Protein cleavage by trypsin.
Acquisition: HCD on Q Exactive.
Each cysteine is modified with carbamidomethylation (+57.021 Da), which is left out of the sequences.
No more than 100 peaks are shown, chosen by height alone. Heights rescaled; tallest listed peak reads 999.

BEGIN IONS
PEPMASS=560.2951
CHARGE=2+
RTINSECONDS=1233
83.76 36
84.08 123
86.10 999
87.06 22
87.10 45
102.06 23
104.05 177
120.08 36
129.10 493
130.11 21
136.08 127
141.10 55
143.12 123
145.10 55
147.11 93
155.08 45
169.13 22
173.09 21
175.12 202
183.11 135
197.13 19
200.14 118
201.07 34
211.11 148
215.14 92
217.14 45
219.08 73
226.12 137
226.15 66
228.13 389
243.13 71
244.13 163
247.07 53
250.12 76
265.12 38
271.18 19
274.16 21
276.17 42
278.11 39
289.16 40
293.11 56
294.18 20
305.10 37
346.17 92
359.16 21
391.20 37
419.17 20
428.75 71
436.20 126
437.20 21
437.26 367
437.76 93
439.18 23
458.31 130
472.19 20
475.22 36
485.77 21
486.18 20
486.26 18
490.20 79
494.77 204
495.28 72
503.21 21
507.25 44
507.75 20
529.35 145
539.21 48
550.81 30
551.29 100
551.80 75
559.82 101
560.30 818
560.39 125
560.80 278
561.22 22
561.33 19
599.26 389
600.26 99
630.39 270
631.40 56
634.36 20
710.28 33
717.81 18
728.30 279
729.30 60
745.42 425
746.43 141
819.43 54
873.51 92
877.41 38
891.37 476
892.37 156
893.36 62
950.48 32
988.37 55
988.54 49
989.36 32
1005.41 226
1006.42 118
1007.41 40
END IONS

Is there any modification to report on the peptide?
None.

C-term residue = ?
Arginine, R.

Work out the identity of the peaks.
175.12: y1+
458.31: y4+
529.35: y5+
630.39: y6+
745.42: y7+
873.51: y8+
437.26: y8++
988.54: y9+
494.77: y9++
247.07: b2+
490.20: b4+
271.18: y2-NH3+
428.75: y8-NH3++
485.77: y9-H2O++
486.26: y9-NH3++
472.19: b4-H2O+
219.08: a2+
551.29: parent-H2O++
359.16: internal DKD
84.08: imm(K-NH3)
86.10: imm(L/I)
104.05: imm(M)
87.10: imm(L/I) iso1
437.76: y8++ iso1
495.28: y9++ iso1
551.80: parent-H2O++ iso1
631.40: y6+ iso1
746.43: y7+ iso1

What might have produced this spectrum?
* MDKDTAGLLR	confident
Probable second peptide in the scan: INYEYCTR, 2+, precursor 559.75. Ions: b2+ 228.13, y2+ 276.17, b3+ 391.20, y3+ 436.20, y4+ 599.26, y5+ 728.30, y6+ 891.37, y7+ 1005.41